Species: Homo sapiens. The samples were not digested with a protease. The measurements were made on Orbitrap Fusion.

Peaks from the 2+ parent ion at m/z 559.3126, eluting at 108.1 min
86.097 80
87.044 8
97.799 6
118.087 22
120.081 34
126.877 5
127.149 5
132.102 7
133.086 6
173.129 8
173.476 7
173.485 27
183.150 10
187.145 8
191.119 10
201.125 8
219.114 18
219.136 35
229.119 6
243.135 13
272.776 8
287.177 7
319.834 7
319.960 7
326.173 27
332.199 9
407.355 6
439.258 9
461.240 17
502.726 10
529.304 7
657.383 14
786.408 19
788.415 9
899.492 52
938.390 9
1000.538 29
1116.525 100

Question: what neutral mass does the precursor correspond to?
1116.611 Da, i.e. (m/z − 1.00728) × 2.

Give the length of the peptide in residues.
Its length is 10 residues.

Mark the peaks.
imm(L/I) (86.097); b8+ (899.492); y2+ (219.136); imm(F) (120.081); b9+ (1000.538); PID internal (326.173); y1+ (118.087); b7+ (786.408); b2+ (219.114); b4+ (461.240); y6+ (657.383); LE internal (243.135); a2+ (191.119); b3+ (332.199); PIDI internal (439.258); y2-H2O+ (201.125); ID internal (229.119)

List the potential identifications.
  FALEPIDITV [0.99]

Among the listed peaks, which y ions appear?
y1, y2 and y6.

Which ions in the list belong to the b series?
b2, b3, b4, b7, b8 and b9.

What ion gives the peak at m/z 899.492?
It is b8+ at m/z 899.492: the first 8 residues (FALEPIDI), charge 1+.

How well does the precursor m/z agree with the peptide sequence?
The error is +3.5 ppm relative to the theoretical m/z of 559.3106.